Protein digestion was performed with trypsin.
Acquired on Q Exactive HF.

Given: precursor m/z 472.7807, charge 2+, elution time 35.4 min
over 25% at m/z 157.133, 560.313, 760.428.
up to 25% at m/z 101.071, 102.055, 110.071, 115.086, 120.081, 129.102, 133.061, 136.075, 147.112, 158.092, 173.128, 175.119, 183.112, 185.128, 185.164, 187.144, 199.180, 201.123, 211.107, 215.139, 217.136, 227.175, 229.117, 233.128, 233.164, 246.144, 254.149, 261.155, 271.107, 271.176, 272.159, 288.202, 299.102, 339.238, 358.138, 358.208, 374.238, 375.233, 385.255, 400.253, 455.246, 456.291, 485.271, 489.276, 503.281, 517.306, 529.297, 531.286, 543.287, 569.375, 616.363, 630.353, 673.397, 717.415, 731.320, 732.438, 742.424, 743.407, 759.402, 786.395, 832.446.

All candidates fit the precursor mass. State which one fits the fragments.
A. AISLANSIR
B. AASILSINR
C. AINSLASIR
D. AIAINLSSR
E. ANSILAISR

Choice A (AISLANSIR). The counts of b and y ions that match are 9 for A, 2 for B, 5 for C, 3 for D and 2 for E.

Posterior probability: 99%
Labelled peaks: a2 at 157.133, y1-NH3 at 158.092, internal IS-CO at 173.128, y1 at 175.119, internal IS-H2O at 183.112, b2 at 185.128, internal IS at 201.123, b3-H2O at 254.149, y2-NH3 at 271.176, b3 at 272.159, y2 at 288.202, y3-NH3 at 358.208, y3 at 375.233, y4 at 489.276, y5-NH3 at 543.287, y5 at 560.313, y6 at 673.397, y7-H2O at 742.424, y7-NH3 at 743.407, y7 at 760.428